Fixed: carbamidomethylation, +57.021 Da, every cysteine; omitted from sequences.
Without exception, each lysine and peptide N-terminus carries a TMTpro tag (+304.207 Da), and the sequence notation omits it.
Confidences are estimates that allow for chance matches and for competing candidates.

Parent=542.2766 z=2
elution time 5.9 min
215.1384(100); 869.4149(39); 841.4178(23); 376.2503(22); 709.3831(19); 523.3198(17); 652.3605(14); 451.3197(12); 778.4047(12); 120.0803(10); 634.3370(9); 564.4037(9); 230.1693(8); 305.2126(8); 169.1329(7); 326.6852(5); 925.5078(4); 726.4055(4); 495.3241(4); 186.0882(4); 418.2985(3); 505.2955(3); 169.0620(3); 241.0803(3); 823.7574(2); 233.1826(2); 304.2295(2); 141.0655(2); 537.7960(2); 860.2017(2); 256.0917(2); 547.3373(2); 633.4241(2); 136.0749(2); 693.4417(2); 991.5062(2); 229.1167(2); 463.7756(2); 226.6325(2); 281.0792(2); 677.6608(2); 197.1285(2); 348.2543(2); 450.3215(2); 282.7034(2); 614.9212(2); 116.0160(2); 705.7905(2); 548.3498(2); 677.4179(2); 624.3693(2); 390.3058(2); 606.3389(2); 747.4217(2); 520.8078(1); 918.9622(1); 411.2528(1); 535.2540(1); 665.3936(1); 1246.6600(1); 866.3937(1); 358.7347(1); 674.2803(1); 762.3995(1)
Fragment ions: 215.1384 y2, 376.2503 b1, 523.3198 b2, 652.3605 b3, 709.3831 b4, 869.4149 b5, 197.1285 y2-18, 348.2543 a1, 495.3241 a2, 624.3693 a3, 841.4178 a5, 120.0803 imm F, 305.2126 intact tag
Rank 1: AFEGCPV (prob. 90%)
Monoisotopic mass: 1082.5391 Da
Precursor mass error: -0.4 ppm
Matched intensity: 63%
Bond coverage: 5 of 6
Protein: Destrin (DSTN, P60981)
Organism: Homo sapiens
Residues the ladder does not order: P6-V7

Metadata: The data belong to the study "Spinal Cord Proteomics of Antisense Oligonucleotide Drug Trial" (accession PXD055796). Taxon: Homo sapiens. The sample: run type: fraction series; material: spinal cord tissue; extract: high-pH reversed-phase peptide fraction; fraction: 57. Peptides were generated by digestion with trypsin. Recorded with HCD fragmentation (instrument: Orbitrap Astral).